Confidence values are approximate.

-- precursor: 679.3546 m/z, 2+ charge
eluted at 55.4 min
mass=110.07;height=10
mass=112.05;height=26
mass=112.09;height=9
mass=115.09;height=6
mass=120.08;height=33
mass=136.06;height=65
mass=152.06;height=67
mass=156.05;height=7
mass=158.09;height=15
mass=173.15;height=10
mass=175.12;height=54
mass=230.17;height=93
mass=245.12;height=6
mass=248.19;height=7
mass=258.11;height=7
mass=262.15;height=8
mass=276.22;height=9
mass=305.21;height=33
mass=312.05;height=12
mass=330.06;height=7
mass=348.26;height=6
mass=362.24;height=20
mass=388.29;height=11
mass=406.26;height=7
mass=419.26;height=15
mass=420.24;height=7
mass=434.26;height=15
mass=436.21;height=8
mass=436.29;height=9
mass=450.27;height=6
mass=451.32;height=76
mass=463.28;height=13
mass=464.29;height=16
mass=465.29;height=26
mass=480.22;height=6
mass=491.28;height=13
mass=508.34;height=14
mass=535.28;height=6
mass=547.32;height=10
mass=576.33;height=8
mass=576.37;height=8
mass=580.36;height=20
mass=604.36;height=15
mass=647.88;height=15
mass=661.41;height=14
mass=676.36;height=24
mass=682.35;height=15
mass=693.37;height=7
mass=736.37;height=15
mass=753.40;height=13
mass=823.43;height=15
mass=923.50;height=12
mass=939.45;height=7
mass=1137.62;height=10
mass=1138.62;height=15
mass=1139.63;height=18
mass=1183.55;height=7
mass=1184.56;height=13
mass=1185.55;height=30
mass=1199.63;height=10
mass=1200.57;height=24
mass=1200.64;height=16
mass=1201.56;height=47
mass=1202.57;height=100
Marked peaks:
m/z 112.09: immonium R-NH3
m/z 120.08: immonium F
m/z 158.09: y1-NH3+
m/z 175.12: y1+
m/z 245.12: y2-NH3+
m/z 262.15: y2+
m/z 305.21: whole tag
m/z 419.26: b1+
m/z 436.21: y4+
m/z 535.28: y5+
m/z 547.32: b2+
m/z 676.36: b3+
m/z 682.35: y6+
m/z 823.43: b4+
m/z 939.45: y8+
Rank 1: (tmtpro)-NQEFVSSSR (prob. 99%)
Mods: a TMTpro tag on the N-terminus
Chemical formula: C51[13C]7H93N15[15N]2O20
Error: -0.9 ppm
Matched intensity: 21%
Backbone bonds with an ion: 7 of 8
Precursor neutral mass: 1356.695 Da
Order not shown by the fragments: none

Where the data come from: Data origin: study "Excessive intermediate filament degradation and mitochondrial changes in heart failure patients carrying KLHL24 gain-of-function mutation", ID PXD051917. Species sampled: Homo sapiens. Proteins were proteolysed with trypsin. The instrument was Orbitrap Exploris 480, and the fragmentation method was HCD.